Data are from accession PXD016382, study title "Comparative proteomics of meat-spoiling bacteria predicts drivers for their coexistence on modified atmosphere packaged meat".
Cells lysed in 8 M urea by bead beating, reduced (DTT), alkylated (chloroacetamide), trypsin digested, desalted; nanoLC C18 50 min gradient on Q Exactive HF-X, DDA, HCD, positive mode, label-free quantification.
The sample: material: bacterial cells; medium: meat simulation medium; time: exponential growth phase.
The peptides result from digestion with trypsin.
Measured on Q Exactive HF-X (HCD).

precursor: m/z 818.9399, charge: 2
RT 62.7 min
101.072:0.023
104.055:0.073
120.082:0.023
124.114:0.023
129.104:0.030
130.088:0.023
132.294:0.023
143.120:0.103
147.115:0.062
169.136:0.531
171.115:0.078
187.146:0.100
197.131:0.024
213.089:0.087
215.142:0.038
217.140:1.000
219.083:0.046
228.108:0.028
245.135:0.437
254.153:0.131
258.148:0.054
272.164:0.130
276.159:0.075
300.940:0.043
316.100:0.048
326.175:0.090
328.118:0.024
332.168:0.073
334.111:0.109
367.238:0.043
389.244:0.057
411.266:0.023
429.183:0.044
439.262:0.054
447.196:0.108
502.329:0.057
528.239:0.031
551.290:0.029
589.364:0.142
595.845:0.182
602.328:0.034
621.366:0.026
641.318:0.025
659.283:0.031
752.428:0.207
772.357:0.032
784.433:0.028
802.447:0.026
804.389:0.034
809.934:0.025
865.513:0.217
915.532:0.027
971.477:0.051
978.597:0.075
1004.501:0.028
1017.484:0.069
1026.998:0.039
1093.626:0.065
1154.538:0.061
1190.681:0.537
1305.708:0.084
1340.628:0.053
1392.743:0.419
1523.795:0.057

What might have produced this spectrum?
IMSDPDILYSLIEK
Match confidence: very strong, 99%
Could also be: none found

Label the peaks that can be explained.
ion	m/z
immonium M	104.055
y1-H2O	129.104
y1-NH3	130.088
y1	147.115
int. DP	213.089
a2	217.140
int. MS	219.083
b2	245.135
y2-H2O	258.148
y2	276.159
int. MSD-H2O	316.100
int. PDI	326.175
int. DPD	328.118
b3	332.168
int. MSD	334.111
y3	389.244
b4-H2O	429.183
int. PDIL	439.262
b4	447.196
y4	502.329
y5	589.364
y10^2	595.845
int. PDILY	602.328
b6	659.283
y6	752.428
b7	772.357
precursor-H2O^2	809.934
y7	865.513
y8	978.597
y9	1093.626
y10	1190.681
y11	1305.708
y12	1392.743
y13	1523.795

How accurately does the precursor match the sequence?
The calculated m/z is 818.9288, so the error is +13.6 ppm.

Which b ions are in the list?
b2, b3, b4, b6 and b7.

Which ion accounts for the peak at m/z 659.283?
m/z 659.283 = b6; the first 6 residues (IMSDPD), charge 1+.